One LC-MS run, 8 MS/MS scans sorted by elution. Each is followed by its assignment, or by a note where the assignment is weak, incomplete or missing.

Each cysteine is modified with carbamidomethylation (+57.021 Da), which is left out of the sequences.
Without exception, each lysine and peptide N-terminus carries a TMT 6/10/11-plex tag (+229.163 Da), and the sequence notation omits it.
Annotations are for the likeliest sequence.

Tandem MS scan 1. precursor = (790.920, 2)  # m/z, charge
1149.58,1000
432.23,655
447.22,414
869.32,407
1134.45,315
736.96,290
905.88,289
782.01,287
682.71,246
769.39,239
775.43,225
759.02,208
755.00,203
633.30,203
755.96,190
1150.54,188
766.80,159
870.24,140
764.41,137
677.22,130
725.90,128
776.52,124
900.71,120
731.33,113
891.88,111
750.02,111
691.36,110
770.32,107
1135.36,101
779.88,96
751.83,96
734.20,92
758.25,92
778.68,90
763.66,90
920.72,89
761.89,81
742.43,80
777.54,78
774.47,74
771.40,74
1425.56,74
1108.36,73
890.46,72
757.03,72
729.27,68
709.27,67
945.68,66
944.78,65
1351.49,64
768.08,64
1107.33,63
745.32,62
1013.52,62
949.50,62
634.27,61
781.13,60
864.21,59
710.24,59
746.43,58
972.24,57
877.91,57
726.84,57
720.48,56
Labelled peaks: y2 (447.22), y9 (1149.58), b2 (432.23), b9 (1134.45), b6-NH3 (745.32), y4 or b5 (691.36), prec-H2O²⁺ (782.01), b9 iso1 (1135.36), y9 iso1 (1150.54)
Likeliest peptide: SN(deam)STAAQEDAK, tentative, 50%; else SNSTAAQ(deam)EDAK, speculative, 10%
Same sequence; the site is what is uncertain.

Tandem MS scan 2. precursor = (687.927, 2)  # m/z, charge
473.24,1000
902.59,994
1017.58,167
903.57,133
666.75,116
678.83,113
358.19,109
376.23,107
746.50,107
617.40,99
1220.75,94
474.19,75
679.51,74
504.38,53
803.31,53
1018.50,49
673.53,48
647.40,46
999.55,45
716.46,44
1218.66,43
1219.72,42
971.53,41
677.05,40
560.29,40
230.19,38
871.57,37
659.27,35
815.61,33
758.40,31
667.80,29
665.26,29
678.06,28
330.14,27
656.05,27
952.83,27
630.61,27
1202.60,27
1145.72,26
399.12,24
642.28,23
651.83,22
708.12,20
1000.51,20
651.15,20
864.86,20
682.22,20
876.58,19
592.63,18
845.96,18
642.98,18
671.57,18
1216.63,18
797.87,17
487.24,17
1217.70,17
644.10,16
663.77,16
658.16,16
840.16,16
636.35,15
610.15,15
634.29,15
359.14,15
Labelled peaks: y1 (376.23), y2 (504.38), y3 (617.40), y4 (716.46), y5 (815.61), y6 (902.59), y7 (1017.58), b1 (358.19), b2 (473.24), b3 (560.29), b4 (659.27), b5 (758.40), b6 (871.57), b4-NH3 (642.28), a1 (330.14), a7 (971.53), prec-H2O²⁺ (678.83), b2 iso1 (474.19), y6 iso1 (903.57), y7 iso1 (1018.50)
Likeliest peptide: QN(deam)SVVLQK, firm, 99%
Formula: C55[13C]8H109N13[15N]2O18; Calculated monoisotopic mass: 1373.8284 Da; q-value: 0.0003

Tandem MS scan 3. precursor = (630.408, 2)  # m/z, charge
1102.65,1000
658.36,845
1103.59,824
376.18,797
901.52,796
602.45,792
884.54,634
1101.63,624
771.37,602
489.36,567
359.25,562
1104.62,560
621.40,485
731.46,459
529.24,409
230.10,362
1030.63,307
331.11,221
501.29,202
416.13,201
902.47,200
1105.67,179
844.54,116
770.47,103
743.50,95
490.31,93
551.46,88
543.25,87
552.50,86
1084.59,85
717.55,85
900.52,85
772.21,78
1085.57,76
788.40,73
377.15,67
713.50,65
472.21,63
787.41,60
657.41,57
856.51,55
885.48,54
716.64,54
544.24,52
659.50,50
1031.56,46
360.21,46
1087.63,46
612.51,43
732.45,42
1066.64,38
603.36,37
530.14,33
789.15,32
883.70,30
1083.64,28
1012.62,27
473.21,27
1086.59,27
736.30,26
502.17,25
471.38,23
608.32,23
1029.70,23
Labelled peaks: y1 (376.18), y2 (489.36), y3 (602.45), y4 (731.46), y5 (844.54), y6 (901.52), b1 (359.25), b2 (416.13), b3 (529.24), b4 (658.36), b5 (771.37), b6 (884.54), y2-H2O (471.38), y2-NH3 (472.21), y4-H2O (713.50), y6-H2O (883.70), a1 (331.11), a3 (501.29), a5 (743.50), a6 (856.51), prec-H2O²⁺ (621.40), b1 iso1 (360.21), y1 iso1 (377.15), y2-NH3 iso1 (473.21), y2 iso1 (490.31), b3 iso1 (530.14), y3 iso1 (603.36), b4 iso1 (659.50), y4 iso1 (732.45), b5 iso1 (772.21), b6 iso1 (885.48), y6 iso1 (902.47)
Likeliest peptide: EGLELLK, good, 90%
Formula: C52[13C]8H104N10[15N]2O16; Calculated monoisotopic mass: 1258.7902 Da

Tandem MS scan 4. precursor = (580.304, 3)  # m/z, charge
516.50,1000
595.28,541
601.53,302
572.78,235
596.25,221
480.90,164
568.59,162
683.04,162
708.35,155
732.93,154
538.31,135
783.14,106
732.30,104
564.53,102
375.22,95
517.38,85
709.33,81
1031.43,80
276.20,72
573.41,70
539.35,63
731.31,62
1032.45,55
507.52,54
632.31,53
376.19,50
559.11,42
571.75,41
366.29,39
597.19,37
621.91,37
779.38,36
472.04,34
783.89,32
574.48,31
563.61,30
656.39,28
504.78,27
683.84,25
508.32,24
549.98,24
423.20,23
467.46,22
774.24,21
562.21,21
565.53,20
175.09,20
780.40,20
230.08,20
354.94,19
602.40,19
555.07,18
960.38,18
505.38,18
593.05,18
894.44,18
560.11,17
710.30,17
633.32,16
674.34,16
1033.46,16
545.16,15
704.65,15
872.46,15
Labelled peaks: y1 (175.09), y2 (276.20), y3 (375.22), y4 (538.31), y5 (595.28), y6 (708.35), y7 (779.38), y8 (894.44), y9²⁺ (504.78), b4 (632.31), b5 (731.31), b7²⁺ (480.90), b8 (1031.43), b8²⁺ (516.50), b9²⁺ (572.78), b10²⁺ (601.53), b11²⁺ (683.04), b12²⁺ (732.30), b13²⁺ (783.14), y4 iso1 (539.35), y5 iso1 (596.25), b4 iso1 (633.32), y6 iso1 (709.33), y7 iso1 (780.40), b8 iso1 (1032.45)
Likeliest peptide: DATDVNDALGYVTR, firm, 99%
Formula: C71[13C]4H120N19[15N]O27; Calculated monoisotopic mass: 1737.8736 Da; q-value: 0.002

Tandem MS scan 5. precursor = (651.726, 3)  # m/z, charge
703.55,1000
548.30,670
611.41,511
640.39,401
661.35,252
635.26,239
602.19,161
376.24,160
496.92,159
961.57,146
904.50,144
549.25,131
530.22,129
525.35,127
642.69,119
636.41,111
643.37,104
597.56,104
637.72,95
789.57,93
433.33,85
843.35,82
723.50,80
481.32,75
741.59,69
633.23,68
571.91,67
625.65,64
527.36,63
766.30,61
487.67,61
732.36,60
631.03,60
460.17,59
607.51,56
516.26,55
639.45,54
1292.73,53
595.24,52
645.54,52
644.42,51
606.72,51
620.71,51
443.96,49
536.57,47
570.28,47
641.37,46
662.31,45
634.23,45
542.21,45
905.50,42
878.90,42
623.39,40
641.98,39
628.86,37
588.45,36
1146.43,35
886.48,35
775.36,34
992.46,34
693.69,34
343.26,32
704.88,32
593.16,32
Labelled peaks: y1 (376.24), y2 (433.33), y3 (548.30), y4 (661.35), y5 (732.36), y7 (992.46), y7²⁺ (496.92), y8²⁺ (525.35), y9²⁺ (606.72), b3 (527.36), b4 (640.39), b5 (741.59), b6 (904.50), b7 (961.57), b7²⁺ (481.32), b9²⁺ (611.41), b10 (1292.73), b11²⁺ (703.55), b13²⁺ (789.57), y4-H2O (643.37), b5-H2O (723.50), b6-H2O (886.48), y3-H2O or b8²⁺ (530.22), y3 iso1 (549.25), b4 iso1 (641.37), y4 iso1 (662.31), b6 iso1 (905.50)
Likeliest peptide: ALLITYGPYAIN(deam)GK, firm, 99%
Formula: C87[13C]8H151N17[15N]2O24; Calculated monoisotopic mass: 1952.1388 Da; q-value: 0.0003

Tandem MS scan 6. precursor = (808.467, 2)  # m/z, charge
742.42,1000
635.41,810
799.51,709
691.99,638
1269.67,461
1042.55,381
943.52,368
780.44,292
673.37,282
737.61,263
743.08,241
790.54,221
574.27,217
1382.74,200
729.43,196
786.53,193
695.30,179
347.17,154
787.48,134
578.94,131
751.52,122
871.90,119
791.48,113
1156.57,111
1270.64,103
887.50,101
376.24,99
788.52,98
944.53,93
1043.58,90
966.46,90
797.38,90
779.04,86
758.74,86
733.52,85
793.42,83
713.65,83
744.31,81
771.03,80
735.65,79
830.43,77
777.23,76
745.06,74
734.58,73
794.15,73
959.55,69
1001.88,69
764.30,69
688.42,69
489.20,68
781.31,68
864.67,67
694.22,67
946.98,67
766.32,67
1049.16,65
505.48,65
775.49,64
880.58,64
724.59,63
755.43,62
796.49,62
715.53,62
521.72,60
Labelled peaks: y3 (347.17), y5 (574.27), y6 (673.37), y7 (786.53), y8 (887.50), b5 (729.43), b6 (830.43), b7 (943.52), b8 (1042.55), b9 (1156.57), b10 (1269.67), b11 (1382.74), prec-H2O²⁺ (799.51), b7 iso1 (944.53), b8 iso1 (1043.58), b10 iso1 (1270.64)
Likeliest peptide: GVDEVTIVNILTN, firm, 99%
Formula: C68[13C]4H123N16[15N]O24; Calculated monoisotopic mass: 1614.9031 Da; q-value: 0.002

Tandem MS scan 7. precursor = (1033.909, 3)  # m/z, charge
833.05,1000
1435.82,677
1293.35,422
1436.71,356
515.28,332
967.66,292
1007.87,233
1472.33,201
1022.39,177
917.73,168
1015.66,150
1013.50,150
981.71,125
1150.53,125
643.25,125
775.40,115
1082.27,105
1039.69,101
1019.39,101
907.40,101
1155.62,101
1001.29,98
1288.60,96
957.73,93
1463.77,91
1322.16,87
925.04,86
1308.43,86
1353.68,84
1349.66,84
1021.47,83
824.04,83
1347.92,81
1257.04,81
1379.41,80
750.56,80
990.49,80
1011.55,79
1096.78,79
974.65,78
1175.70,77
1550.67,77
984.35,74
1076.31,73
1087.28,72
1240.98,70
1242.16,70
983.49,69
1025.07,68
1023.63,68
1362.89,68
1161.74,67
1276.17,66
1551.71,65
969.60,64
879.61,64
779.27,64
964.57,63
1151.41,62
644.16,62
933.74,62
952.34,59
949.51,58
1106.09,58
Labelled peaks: y4 (750.56), y5 (879.61), y10 (1435.82), y13²⁺ (1011.55), y14²⁺ (1039.69), y18²⁺ (1293.35), y20²⁺ (1379.41), b3 (515.28), b6 (907.40), b7 (1022.39), b11²⁺ (833.05), b14²⁺ (974.65), b17²⁺ (1175.70), b20²⁺ (1362.89), y6-H2O (1021.47), b11-H2O²⁺ (824.04), b20-H2O²⁺ (1353.68), y10 iso1 (1436.71)
Likeliest peptide: IGN(deam)NFMDGLKDGIILCEFINK, good, 90%; else IGNN(deam)FMDGLKDGIILCEFINK, speculative, 5%
Same sequence; the site is what is uncertain.
Formula: C131[13C]12H230N29[15N]3O39S2; Calculated monoisotopic mass: 3098.6753 Da; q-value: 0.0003

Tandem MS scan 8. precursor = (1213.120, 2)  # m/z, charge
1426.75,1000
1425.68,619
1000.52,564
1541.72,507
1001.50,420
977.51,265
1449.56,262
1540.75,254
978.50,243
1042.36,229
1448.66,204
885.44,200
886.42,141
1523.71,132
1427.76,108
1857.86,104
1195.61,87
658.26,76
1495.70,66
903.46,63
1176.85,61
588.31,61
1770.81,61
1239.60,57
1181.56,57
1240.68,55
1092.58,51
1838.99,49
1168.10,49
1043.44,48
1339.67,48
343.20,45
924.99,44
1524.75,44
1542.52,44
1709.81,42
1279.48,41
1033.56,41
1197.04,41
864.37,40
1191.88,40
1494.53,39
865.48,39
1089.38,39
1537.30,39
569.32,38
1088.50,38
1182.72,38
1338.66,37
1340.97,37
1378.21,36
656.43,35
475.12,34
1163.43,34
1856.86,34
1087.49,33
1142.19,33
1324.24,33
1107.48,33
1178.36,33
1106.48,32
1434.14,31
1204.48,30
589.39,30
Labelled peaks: y5 (475.12), y6 (588.31), y8 (864.37), y9 (977.51), y10 (1092.58), y11 (1239.60), y12 (1338.66), y13 (1425.68), y14 (1540.75), y18 (1856.86), y20²⁺ (1042.36), b1 (343.20), b3 (569.32), b4 (656.43), b7 (885.44), b8 (1000.52), b9 (1087.49), b12 (1448.66), y14-NH3 (1523.71), y6 iso1 (589.39), b7 iso1 (886.42), b8 iso1 (1001.50), y11 iso1 (1240.68), y14-NH3 iso1 (1524.75)
Likeliest peptide: IPESGGDN(deam)SVFDIFELTGAAR, firm, 99%
Formula: C104[13C]4H166N25[15N]O37; Calculated monoisotopic mass: 2424.2012 Da; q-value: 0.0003

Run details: Sample species: Homo sapiens. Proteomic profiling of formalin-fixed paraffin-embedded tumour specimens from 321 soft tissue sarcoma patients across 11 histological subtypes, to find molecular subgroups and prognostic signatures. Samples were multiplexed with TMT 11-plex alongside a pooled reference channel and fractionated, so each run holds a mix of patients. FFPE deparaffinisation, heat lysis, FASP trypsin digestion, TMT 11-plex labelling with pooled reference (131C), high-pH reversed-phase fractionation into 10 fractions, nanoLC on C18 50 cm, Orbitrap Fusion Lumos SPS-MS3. Experimental condition: material: formalin-fixed paraffin-embedded tumour tissue; clinical group: soft tissue sarcoma; mixed: 10 sarcoma patient samples plus pooled reference; fraction: high-pH fraction 05. The proteins had been digested by trypsin. MS2 spectra: CID, acquired on Orbitrap Fusion Lumos. Fragment m/z values are accurate only to about 0.5.